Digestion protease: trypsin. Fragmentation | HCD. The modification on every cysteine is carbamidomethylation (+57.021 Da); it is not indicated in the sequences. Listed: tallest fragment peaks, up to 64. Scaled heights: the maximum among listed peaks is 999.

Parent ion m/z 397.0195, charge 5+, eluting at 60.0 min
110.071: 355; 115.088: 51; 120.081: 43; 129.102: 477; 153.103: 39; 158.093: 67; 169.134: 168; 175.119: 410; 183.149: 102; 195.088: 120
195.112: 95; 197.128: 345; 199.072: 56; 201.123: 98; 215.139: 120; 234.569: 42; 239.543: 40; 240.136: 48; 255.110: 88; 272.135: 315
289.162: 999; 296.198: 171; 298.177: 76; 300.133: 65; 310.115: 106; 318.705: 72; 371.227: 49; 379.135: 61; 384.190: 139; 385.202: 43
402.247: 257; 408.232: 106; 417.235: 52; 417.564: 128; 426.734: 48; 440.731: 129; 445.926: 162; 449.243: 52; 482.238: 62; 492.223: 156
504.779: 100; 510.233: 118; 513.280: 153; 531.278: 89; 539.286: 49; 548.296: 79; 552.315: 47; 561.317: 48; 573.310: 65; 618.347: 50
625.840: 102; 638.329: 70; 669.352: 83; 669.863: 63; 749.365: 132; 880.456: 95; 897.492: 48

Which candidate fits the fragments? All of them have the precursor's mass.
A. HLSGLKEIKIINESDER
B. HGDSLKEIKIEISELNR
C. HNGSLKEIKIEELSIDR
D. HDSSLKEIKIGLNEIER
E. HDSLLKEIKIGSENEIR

Choice B, HGDSLKEIKIEISELNR. Count of matched b and y ions: 2 for A, 14 for B, 2 for C, 1 for D and 2 for E.

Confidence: 99%
Fragment matches: 289.162 y2, 175.119 y1, 110.071 imm. H, 272.135 y2-17, 402.247 y3, 492.223 b5-18, 513.280 y4-18, 384.190 b7^2, 749.365 b7-18, 440.731 b8^2, 417.564 b11^3, 195.088 b2, 510.233 b5, 310.115 b3, 625.840 b11^2, 504.779 b9^2, 201.123 internal SL, 880.456 b8, 638.329 b6, 158.093 y1-17, 482.238 a5, 379.135 b4-18, 371.227 internal LKE, 561.317 b10^2, 552.315 b10-18^2